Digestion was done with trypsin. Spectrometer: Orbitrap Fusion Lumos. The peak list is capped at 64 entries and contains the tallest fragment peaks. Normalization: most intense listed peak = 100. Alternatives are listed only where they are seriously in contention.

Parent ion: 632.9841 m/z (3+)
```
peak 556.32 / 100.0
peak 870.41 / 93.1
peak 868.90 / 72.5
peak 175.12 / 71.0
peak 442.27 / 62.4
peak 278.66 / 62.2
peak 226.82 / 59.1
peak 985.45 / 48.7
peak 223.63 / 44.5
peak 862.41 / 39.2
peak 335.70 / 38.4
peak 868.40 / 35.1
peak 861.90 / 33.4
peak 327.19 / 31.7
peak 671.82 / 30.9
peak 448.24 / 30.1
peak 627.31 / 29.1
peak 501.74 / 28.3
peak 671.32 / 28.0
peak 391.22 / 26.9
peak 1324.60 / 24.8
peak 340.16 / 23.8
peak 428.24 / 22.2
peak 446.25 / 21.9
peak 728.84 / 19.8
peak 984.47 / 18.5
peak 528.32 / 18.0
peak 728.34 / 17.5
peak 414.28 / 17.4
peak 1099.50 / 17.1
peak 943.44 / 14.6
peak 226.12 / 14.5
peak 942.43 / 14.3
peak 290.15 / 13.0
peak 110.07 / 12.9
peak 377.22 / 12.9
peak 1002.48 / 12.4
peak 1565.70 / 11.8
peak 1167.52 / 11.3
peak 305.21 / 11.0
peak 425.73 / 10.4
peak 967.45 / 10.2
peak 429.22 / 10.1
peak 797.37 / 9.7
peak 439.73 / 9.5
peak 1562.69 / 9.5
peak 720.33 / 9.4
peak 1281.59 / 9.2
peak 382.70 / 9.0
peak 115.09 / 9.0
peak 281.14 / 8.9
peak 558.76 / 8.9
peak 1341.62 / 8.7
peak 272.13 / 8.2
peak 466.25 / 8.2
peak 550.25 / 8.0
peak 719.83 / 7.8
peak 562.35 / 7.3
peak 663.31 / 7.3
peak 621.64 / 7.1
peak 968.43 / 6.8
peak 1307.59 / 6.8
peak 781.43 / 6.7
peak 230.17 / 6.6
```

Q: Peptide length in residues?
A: 13 residues.

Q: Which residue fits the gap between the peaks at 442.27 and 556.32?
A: The spacing of 114.05 matches asparagine (N), whose residue mass is 114.04.

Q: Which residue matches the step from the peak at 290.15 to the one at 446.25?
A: The gap equals 156.10 and corresponds to arginine (R), which has a residue mass of 156.10.

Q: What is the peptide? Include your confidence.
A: [TMTpro]-HNPQNPSWADRDR
How sure: 99%
Close rivals: n/a

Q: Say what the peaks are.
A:
H immonium	110.07
y1	175.12
y3^2	223.63
internal-PQ	226.12
y2-H2O	272.13
b2^2	278.66
y4^2	281.14
y2	290.15
cleaved tag	305.21
b3^2	327.19
internal-NPQ	340.16
b4-NH3^2	382.70
b4^2	391.22
a1	414.28
y3-H2O	428.24
y3-NH3	429.22
b5-NH3^2	439.73
b1	442.27
y3	446.25
b5^2	448.24
y8^2	501.74
a2	528.32
y9-NH3^2	550.25
b2	556.32
y9^2	558.76
precursor-NH3^3	627.31
y11^2	671.32
y11^2 iso1	671.82
y12-NH3^2	719.83
y12-NH3^2 iso1	720.33
y12^2	728.34
y12^2 iso1	728.84
b4	781.43
y8-H2O	984.47
y8-NH3	985.45
y8	1002.48
y9-NH3	1099.50
y11-NH3	1324.60
y11	1341.62

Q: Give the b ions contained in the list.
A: b1, b2, b3, b4 and b5.